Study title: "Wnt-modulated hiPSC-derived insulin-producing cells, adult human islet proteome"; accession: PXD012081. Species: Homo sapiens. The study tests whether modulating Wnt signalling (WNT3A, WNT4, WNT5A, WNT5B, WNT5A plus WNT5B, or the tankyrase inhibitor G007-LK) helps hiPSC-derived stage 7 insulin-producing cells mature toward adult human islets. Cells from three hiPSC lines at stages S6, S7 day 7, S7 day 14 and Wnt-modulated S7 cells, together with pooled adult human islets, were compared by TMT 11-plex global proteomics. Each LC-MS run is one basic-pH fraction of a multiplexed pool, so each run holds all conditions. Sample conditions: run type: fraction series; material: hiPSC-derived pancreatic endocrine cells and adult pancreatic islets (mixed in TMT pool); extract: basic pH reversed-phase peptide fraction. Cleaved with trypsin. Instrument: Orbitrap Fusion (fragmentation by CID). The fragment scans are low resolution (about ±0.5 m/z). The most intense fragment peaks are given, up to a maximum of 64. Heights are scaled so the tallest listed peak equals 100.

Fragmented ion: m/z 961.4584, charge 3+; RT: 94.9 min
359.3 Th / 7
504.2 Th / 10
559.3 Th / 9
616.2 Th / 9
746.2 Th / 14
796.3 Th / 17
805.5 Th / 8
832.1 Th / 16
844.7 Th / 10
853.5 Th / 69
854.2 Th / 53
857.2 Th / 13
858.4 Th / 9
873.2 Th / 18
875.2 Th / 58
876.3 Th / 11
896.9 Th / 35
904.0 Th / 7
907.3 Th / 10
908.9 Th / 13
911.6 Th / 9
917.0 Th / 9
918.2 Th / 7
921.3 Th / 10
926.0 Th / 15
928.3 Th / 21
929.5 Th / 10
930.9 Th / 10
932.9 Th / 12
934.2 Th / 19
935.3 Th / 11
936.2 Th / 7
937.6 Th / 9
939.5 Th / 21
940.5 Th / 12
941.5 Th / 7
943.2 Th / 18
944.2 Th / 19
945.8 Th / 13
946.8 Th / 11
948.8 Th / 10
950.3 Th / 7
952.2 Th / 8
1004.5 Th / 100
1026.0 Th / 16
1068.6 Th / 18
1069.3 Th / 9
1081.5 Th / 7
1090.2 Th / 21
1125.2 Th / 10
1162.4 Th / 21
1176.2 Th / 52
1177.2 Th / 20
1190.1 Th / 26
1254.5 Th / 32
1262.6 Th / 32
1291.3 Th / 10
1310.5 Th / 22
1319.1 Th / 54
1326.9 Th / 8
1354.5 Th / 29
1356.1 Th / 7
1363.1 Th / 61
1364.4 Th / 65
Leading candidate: (tmt)-ESLGSEEESGK(tmt)DWDELEEEAR
Assignment confidence: almost certain, 99%
Mass error: +0.9 ppm | Explained intensity: 53% | Cleavages seen: 13 of 20 | Order not fixed by the main ion series: S2-L3, S5-E6, S9-K11, W13-D14, L16-E17
Marked peaks: 504.2 y4, 559.3 b3, 616.2 b4, 746.2 y6, 796.3 b11^2, 832.1 b6, 854.2 b12^2, 857.2 y7-18, 858.4 y7-18+i, 875.2 y7, 876.3 y7+i, 896.9 y13^2, 943.2 b7-18, 952.2 y14-18^2, 1004.5 b14^2, 1026.0 y15^2, 1069.3 b15^2, 1081.5 y16-18^2, 1090.2 b8 or y16^2, 1162.4 y18^2, 1176.2 y9, 1190.1 b17^2, 1254.5 b18^2, 1262.6 y20^2, 1291.3 y10, 1319.1 b19^2, 1354.5 b20^2